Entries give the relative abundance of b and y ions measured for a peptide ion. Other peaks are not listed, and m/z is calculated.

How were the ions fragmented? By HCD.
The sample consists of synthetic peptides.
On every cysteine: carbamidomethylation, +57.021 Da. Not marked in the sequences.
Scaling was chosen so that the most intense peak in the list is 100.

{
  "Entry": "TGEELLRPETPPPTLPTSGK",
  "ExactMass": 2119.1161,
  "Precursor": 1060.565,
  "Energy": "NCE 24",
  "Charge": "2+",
  "mass": [291.17, 489.27, 530.25, 602.35, 739.40, 799.43, 852.49, 897.50, 917.01, 994.56, 1025.53, 1095.60, 1126.57, 1321.70, 1631.86],
  "y": [10, 100, 6, 12, 7, 15, 8, 7, 8, 37, 14, 13, 46, 22, 69],
  "annotation": ["y3", "y5", "b5", "y6", "y14^2+", "b7", "y16^2+", "y9", "y17^2+", "y10", "b9", "y11", "b10", "y13", "b15"]
}

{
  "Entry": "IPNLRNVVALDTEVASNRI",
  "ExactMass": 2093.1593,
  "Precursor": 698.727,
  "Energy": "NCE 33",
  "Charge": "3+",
  "mass": [132.10, 211.14, 288.20, 325.19, 402.25, 404.25, 453.78, 489.28, 560.32, 603.35, 653.88, 659.38, 708.42, 718.40, 788.43, 807.48, 889.47, 906.55, 942.52, 977.59, 982.04, 991.04, 1004.50, 1090.67, 1117.58, 1188.62, 1205.70, 1306.75, 1435.79],
  "y": [10, 29, 4, 8, 6, 17, 13, 54, 100, 20, 8, 79, 8, 6, 39, 20, 43, 21, 9, 46, 4, 20, 44, 8, 12, 15, 14, 4, 6],
  "annotation": ["y1", "b2", "y2", "b3", "y3", "b7^2+", "b8^2+", "y4", "y5", "b11^2+", "b12^2+", "y6", "b6", "b13^2+", "y7", "b7", "y8", "b8", "y17^2+", "b9", "b18^2+", "y18^2+", "y9", "b10", "y10", "y11", "b11", "b12", "b13"]
}

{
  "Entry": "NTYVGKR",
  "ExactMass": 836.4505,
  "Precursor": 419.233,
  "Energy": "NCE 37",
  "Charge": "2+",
  "mass": [175.12, 216.10, 230.16, 303.21, 311.69, 360.24, 362.21, 379.16, 459.30, 622.37, 723.41],
  "y": [65, 23, 2, 5, 7, 68, 4, 3, 100, 95, 14],
  "annotation": ["y1", "b2", "y4^2+", "y2", "y5^2+", "y3", "y6^2+", "b3", "y4", "y5", "y6"]
}

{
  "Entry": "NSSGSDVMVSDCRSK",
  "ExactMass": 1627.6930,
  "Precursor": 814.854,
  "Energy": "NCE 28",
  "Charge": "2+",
  "mass": [147.11, 202.08, 548.19, 550.28, 647.26, 665.30, 670.80, 714.32, 752.34, 757.83, 851.40, 982.44, 1081.51, 1196.54, 1340.59],
  "y": [13, 29, 28, 49, 15, 16, 28, 60, 100, 44, 57, 82, 44, 23, 20],
  "annotation": ["y1", "b2", "b6", "y4", "b7", "y5", "y12^2+", "y13^2+", "y6", "y14^2+", "y7", "y8", "y9", "y10", "y12"]
}

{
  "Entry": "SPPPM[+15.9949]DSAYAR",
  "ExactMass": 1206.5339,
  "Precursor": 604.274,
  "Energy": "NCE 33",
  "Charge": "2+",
  "mass": [175.12, 185.09, 246.16, 282.14, 409.22, 415.18, 463.71, 512.23, 560.76, 567.29, 641.26, 682.32, 829.35, 926.40, 1023.46],
  "y": [4, 41, 1, 10, 1, 1, 33, 100, 33, 14, 1, 7, 5, 35, 80],
  "annotation": ["y1", "b2", "y2", "b3", "y3", "y7^2+", "y8^2+", "y9^2+", "y10^2+", "y5", "b6", "y6", "y7", "y8", "y9"]
}

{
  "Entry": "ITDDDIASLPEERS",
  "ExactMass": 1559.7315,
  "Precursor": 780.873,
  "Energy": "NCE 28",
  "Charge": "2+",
  "mass": [215.14, 262.15, 330.17, 391.19, 445.19, 520.24, 560.22, 617.29, 673.30, 724.33, 730.37, 744.34, 817.41, 831.37, 888.44, 944.46, 1001.53, 1116.55, 1231.58, 1346.61, 1447.65],
  "y": [17, 4, 4, 9, 6, 2, 36, 100, 9, 2, 23, 4, 52, 5, 83, 2, 16, 9, 6, 17, 5],
  "annotation": ["b2", "y2", "b3", "y3", "b4", "y4", "b5", "y5", "b6", "y13^2+", "y6", "b7", "y7", "b8", "y8", "b9", "y9", "y10", "y11", "y12", "y13"]
}

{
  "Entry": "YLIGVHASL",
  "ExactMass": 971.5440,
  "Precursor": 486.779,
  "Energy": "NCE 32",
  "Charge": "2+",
  "mass": [110.07, 132.10, 219.13, 277.15, 290.17, 342.20, 348.71, 390.24, 427.23, 447.26, 526.30, 583.32, 683.39, 696.40, 754.42, 809.49],
  "y": [25, 8, 6, 68, 1, 1, 5, 1, 60, 1, 9, 58, 2, 100, 1, 18],
  "annotation": ["immonium H", "y1", "y2", "b2", "y3", "b6^2+", "y7^2+", "b3", "y4", "b4", "y5", "y6", "b6", "y7", "b7", "y8"]
}

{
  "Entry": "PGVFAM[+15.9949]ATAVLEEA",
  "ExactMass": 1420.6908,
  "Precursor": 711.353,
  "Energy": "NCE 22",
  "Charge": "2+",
  "mass": [219.10, 348.14, 461.22, 690.33, 791.38, 862.41, 961.48, 1074.57, 1203.61],
  "y": [31, 24, 24, 31, 18, 21, 100, 61, 62],
  "annotation": ["y2", "y3", "y4", "b7", "b8", "b9", "b10", "b11", "b12"]
}

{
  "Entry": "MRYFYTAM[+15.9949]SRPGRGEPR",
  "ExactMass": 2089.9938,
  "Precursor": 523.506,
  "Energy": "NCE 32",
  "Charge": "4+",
  "mass": [175.12, 272.17, 288.15, 308.84, 337.85, 384.71, 431.70, 444.23, 451.21, 458.24, 498.58, 506.28, 545.26, 547.60, 579.79, 598.28, 601.96, 607.28, 614.34, 739.34, 761.34, 862.39, 933.43],
  "y": [12, 100, 8, 5, 8, 9, 6, 5, 3, 6, 5, 4, 6, 4, 3, 37, 18, 76, 4, 2, 13, 4, 2],
  "annotation": ["y1", "y2", "b2", "y8^3+", "y9^3+", "y7^2+", "b6^2+", "y12^3+", "b3", "y4", "y13^3+", "y9^2+", "b13^3+", "y14^3+", "y10^2+", "b4", "y15^3+", "b15^3+", "y5", "b12^2+", "b5", "b6", "b7"]
}